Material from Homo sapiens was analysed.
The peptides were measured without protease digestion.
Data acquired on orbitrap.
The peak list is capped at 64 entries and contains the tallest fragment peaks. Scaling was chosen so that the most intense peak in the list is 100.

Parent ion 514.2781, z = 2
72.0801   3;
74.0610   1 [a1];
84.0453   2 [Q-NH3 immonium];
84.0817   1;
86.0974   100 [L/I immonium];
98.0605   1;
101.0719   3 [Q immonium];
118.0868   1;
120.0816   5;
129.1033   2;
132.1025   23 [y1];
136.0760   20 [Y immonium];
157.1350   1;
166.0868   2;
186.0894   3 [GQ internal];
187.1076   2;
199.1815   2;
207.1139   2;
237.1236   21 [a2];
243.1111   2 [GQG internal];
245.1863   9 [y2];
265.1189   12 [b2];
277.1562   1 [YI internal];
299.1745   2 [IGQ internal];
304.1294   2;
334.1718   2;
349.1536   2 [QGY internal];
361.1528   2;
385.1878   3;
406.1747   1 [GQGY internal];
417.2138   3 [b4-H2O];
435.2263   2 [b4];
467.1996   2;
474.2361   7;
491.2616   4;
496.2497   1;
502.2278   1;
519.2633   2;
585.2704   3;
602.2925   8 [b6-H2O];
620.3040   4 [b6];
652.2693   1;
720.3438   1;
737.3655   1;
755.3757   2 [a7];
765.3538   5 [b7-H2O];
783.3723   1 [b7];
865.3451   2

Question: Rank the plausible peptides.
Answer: TYIGQGYII (very high)

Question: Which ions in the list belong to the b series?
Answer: b2, b4, b6 and b7.

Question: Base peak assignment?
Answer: m/z 86.0974 is due to L/I immonium, that is, the immonium ion of leucine or isoleucine.

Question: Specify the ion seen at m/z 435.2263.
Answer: Identity of m/z 435.2263: b4 - the first 4 residues (TYIG), charge 1+.